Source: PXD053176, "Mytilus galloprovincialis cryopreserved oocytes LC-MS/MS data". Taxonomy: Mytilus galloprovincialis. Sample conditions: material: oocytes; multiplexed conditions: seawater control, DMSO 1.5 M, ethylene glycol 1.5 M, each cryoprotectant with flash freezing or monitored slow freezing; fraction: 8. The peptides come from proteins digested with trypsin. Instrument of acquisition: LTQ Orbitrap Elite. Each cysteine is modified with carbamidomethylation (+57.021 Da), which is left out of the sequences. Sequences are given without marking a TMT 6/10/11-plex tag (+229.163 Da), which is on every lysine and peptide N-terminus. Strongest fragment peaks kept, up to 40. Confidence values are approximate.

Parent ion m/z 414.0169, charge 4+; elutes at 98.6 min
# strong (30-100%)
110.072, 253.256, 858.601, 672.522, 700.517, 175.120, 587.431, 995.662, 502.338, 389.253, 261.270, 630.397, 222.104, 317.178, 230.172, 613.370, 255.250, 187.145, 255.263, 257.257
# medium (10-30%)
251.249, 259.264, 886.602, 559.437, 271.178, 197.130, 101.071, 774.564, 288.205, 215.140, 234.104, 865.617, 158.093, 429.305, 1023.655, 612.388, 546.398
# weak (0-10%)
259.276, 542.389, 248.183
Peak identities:
110.07: imm H
858.60: a3
672.52: a2
700.52: b2
175.12: y1
587.43: b1
995.66: a4
502.34: y4
389.25: y3
630.40: y5
230.17: cleaved tag
613.37: y5-NH3
187.15: LT-CO internal
886.60: b3
559.44: a1
271.18: y2-NH3
197.13: LT-H2O internal
101.07: imm Q
288.21: y2
215.14: LT internal
158.09: y1-NH3
1023.66: b4
612.39: y5-H2O
Candidates:
1) KLWHQLTLR (99%)
PTMs: only the fixed ones
Molecular formula: C72[13C]8H131N19[15N]2O16
Precursor mass error: +5.6 ppm
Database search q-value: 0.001
Organism: Mytilus galloprovincialis
Residues whose order the peaks leave open: none